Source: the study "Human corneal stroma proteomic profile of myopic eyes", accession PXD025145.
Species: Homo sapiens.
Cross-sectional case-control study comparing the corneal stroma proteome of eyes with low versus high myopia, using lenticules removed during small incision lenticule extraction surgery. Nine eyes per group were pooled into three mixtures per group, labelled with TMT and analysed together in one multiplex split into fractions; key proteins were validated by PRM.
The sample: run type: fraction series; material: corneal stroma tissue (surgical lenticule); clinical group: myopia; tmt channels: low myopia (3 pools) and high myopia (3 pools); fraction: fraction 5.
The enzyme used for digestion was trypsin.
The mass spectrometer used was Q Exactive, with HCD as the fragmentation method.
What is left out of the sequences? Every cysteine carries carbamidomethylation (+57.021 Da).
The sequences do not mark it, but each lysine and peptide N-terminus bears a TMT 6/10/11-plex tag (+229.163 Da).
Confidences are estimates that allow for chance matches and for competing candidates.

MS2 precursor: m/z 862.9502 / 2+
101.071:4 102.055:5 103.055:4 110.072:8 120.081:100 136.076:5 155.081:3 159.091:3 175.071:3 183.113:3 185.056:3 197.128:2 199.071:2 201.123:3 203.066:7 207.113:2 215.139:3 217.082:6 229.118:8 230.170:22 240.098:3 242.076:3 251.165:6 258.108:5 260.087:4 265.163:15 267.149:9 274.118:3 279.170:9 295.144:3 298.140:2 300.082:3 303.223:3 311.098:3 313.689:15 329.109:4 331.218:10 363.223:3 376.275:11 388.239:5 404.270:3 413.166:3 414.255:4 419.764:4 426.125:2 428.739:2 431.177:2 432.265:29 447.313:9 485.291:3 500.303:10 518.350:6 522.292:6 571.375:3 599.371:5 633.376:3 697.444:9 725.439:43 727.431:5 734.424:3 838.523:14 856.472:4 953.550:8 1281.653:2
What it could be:
#1 TTPPVLDSDGSFFL (90%)
Mods: only the fixed ones; Formula: C77[13C]4H122N15[15N]O25; Calculated monoisotopic mass: 1723.8872 Da; Mass error: -0.8 ppm; Bond coverage: 6 of 13; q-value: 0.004; Observed mass: 1723.886 Da; Specificity: one end was not made by the enzyme
Peak annotations:
101.071 4 unassigned
102.055 5 unassigned
103.055 4 unassigned
110.072 8 unassigned
120.081 100 immonium F
136.076 5 unassigned
155.081 3 unassigned
159.091 3 unassigned
175.071 3 int DS-CO
183.113 3 unassigned
185.056 3 int DS-H2O
197.128 2 int PV
199.071 2 unassigned
201.123 3 int LD-CO
203.066 7 int DS
207.113 2 unassigned
215.139 3 unassigned
217.082 6 unassigned
229.118 8 int LD
230.170 22 cleaved tag
240.098 3 unassigned
242.076 3 int SDG-H2O
251.165 6 unassigned
258.108 5 unassigned
260.087 4 int SDG
265.163 15 unassigned
267.149 9 int FF-CO
274.118 3 unassigned
279.170 9 y2+
295.144 3 int FF
298.140 2 unassigned
300.082 3 unassigned
303.223 3 a1+
311.098 3 unassigned
313.689 15 unassigned
329.109 4 unassigned
331.218 10 b1+
363.223 3 unassigned
376.275 11 unassigned
388.239 5 unassigned
404.270 3 a2+
413.166 3 unassigned
414.255 4 b2-H2O+
419.764 4 unassigned
426.125 2 unassigned
428.739 2 unassigned
431.177 2 int LDSD
432.265 29 b2+
447.313 9 unassigned
485.291 3 unassigned
500.303 10 unassigned
518.350 6 unassigned
522.292 6 int PPVLD
571.375 3 unassigned
599.371 5 unassigned
633.376 3 unassigned
697.444 9 a5+
725.439 43 b5+
727.431 5 unassigned
734.424 3 unassigned
838.523 14 b6+
856.472 4 unassigned
953.550 8 b7+
1281.653 2 b11-H2O+